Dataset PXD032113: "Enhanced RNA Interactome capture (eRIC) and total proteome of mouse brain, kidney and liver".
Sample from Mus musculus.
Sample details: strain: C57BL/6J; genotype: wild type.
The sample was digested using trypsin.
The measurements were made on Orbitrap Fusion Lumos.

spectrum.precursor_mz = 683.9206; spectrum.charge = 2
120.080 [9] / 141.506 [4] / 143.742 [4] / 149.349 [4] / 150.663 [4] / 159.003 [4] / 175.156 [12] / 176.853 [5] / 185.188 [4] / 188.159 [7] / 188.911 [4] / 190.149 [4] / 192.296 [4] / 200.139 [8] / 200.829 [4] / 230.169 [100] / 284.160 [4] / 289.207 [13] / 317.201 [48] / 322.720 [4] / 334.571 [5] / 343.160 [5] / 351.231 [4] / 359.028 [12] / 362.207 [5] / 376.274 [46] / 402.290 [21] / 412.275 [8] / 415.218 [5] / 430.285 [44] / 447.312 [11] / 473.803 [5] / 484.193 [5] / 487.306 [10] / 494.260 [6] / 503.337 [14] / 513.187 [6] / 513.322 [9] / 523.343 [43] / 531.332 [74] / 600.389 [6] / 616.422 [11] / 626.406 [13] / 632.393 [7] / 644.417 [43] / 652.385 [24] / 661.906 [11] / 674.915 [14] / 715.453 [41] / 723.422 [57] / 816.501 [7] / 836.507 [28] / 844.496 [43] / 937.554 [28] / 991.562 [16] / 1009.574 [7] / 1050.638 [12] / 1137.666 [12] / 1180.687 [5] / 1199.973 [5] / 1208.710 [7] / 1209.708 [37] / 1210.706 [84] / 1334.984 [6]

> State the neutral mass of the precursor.
Result 1365.827 Da; calc: (m/z − 1.00728) × 2.

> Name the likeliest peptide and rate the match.
[TMT6plex]-SLTIAEFK[TMT6plex] (99%)

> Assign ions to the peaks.
imm F: 120.080
cleaved tag: 230.169
a1: 289.207
b1: 317.201
y1: 376.274
a2: 402.290
b2-H2O: 412.275
internal-TIAE: 415.218
b2: 430.285
a3: 503.337
b3-H2O: 513.322
y2: 523.343
b3: 531.332
a4: 616.422
b4-H2O: 626.406
b4: 644.417
y3: 652.385
p-H2O^2: 674.915
b5: 715.453
y4: 723.422
a6: 816.501
y5: 836.507
b6: 844.496
y6: 937.554
b7: 991.562
y7: 1050.638

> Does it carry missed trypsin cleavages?
None.

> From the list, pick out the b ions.
b1, b2, b3, b4, b5, b6 and b7.

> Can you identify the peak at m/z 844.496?
The annotation at m/z 844.496 is b6, which stands for the first 6 residues (SLTIAE), charge 1+.